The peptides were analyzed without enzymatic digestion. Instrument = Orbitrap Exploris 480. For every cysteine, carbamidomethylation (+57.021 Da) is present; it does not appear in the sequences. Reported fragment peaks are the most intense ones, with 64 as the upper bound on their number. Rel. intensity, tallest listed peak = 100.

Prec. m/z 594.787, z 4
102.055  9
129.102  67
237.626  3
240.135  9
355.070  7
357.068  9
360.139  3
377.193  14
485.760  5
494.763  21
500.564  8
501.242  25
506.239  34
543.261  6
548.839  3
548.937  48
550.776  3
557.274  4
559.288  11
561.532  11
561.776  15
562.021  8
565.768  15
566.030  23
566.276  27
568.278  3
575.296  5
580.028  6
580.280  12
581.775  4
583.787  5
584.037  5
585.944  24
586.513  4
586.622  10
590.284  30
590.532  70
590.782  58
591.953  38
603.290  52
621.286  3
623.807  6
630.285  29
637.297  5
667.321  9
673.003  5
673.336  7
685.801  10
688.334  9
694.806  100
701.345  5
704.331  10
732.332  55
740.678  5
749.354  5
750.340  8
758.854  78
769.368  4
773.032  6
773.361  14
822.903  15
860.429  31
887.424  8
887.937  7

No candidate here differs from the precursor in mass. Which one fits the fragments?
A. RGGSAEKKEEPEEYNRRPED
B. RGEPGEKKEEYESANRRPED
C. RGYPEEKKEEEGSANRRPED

Best fit: C
Ion matches (b and y): 3 for A, 3 for B and 23 for C.

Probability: 0.99
Explained peaks:
| m/z | ion |
|---|---|
| 102.055 | imm. E |
| 237.626 | b4++ |
| 360.139 | y3+ |
| 377.193 | b3+ |
| 485.760 | b8-H2O++ |
| 494.763 | b8++ |
| 501.242 | y9++ |
| 506.239 | y13+++ |
| 548.937 | y14+++ |
| 550.776 | b9-NH3++ |
| 559.288 | b9++ |
| 565.768 | y10++ |
| 575.296 | a5+ |
| 590.284 | prec-H2O++++ |
| 590.532 | prec-NH3++++ |
| 590.782 | prec-NH3++++ M+1 |
| 591.953 | y15+++ |
| 603.290 | b5+ |
| 621.286 | y11-H2O++ |
| 623.807 | b10++ |
| 630.285 | y11++ |
| 667.321 | y17+++ |
| 673.003 | b17+++ |
| 673.336 | b17+++ M+1 |
| 685.801 | y12-H2O++ |
| 688.334 | b11++ |
| 694.806 | y12++ |
| 732.332 | b6+ |
| 740.678 | y19+++ |
| 750.340 | y13-NH3++ |
| 758.854 | y13++ |
| 769.368 | y6-NH3+ |
| 822.903 | y14++ |
| 860.429 | b7+ |
| 887.424 | y15++ |